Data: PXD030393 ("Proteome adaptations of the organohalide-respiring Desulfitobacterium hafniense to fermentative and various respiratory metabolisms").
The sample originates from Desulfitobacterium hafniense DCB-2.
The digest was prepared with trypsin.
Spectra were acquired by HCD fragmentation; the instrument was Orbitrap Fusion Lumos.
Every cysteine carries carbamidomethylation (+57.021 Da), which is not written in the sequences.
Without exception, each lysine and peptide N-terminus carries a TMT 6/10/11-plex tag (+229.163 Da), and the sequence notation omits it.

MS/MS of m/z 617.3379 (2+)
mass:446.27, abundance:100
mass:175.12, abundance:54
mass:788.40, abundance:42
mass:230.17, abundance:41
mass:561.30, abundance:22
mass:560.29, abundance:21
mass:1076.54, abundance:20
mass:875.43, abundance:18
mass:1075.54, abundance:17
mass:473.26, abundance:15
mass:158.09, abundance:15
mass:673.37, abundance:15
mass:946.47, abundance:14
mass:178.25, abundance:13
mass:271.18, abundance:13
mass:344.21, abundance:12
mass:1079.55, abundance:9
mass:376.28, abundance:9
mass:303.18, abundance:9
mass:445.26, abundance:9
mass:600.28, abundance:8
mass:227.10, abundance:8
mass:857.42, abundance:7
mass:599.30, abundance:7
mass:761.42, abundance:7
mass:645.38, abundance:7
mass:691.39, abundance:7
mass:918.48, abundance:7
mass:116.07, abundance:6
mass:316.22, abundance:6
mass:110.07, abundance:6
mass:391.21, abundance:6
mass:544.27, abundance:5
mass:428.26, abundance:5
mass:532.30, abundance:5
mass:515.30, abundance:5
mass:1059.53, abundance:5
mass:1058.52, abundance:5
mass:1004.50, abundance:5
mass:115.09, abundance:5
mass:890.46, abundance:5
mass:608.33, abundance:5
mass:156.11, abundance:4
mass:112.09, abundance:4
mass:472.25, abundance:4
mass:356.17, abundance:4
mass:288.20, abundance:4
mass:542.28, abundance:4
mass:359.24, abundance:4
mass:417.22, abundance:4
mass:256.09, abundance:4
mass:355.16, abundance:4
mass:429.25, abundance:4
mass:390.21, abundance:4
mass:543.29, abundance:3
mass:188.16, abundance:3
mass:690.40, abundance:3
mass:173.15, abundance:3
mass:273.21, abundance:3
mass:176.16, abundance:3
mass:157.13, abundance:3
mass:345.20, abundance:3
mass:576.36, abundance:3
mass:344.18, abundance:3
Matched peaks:
- Imm-R-NH3, 112.09
- y1-NH3, 158.09
- y1, 175.12
- whole tag, 230.17
- y2-NH3, 271.18
- y2, 288.20
- a1, 316.22
- b1, 344.21
- y3, 359.24
- y4-H2O, 428.26
- y4-NH3, 429.25
- a2, 445.26
- y4, 446.27
- b2, 473.26
- a3, 532.30
- b3-H2O, 542.28
- y5-H2O, 543.29
- y5-NH3, 544.27
- b3, 560.29
- y5, 561.30
- prec-H2O++, 608.33
- a4, 645.38
- b4, 673.37
- y7, 761.42
- b5, 788.40
- b6-H2O, 857.42
- b6, 875.43
- y8, 890.46
- a7, 918.48
- b7, 946.47
Top candidate: NESLDSALR
Confidence: 0.99
Modified residues: only the fixed ones; Elemental formula: C48[13C]4H89N14[15N]O19; Mass error: +4.0 ppm; Matched intensity: 70%; Cleavages seen: 8 of 8; From protein: Small ribosomal subunit protein bS21 (rpsU, B8FUM7); Residues the ladder does not order: none